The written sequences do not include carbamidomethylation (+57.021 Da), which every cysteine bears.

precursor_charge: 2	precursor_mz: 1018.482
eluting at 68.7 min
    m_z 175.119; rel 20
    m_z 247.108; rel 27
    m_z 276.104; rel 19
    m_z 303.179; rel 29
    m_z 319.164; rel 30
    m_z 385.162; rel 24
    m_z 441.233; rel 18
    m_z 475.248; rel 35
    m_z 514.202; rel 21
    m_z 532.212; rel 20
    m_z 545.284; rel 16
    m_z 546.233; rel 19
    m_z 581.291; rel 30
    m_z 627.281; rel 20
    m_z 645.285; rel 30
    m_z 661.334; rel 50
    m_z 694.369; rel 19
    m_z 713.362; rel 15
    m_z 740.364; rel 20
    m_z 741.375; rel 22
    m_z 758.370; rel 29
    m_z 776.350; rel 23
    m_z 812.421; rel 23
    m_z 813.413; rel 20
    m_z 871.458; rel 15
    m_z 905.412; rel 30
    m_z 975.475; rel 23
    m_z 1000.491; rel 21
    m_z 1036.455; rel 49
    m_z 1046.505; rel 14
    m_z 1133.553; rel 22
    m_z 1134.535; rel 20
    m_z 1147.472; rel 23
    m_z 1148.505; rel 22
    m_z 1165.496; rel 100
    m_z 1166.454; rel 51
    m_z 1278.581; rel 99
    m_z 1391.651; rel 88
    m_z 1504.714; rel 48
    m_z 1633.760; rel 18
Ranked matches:
1) M(ox)GPTELLIEMEDWK(fo)GDK	leaning
2) MGP(ox)TELLIEMEDWK(fo)GDK	doubtful
Observed mass: 2034.949 Da
Ions assigned under the best match: 1165.496 y(9); 1278.581 y(10); 1391.651 y(11); 661.334 y(5); 1036.455 y(8); 1504.714 y(12); 475.248 y(4); 645.285 b(6); 581.291 b(6)-CH4SO; 319.164 y(3); 905.412 y(7); 758.370 b(7); 1147.472 y(9)-H2O; 776.350 y(6); 514.202 b(5)-H2O; 1000.491 b(9); 532.212 b(5); 627.281 b(6)-H2O; 740.364 b(7)-H2O; 1633.760 y(13); 441.233 int. PTEL; 871.458 b(8)

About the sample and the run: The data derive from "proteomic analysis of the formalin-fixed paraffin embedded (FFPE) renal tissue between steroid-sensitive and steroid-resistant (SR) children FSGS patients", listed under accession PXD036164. The biological source of the sample is Homo sapiens. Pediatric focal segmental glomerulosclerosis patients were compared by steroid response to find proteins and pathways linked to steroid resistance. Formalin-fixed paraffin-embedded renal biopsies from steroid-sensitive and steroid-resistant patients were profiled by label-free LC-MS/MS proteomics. Sample conditions: material: kidney biopsy, formalin-fixed paraffin-embedded; clinical group: focal segmental glomerulosclerosis (children). Digestion: trypsin. MS2 spectra: HCD, acquired on Q Exactive HF.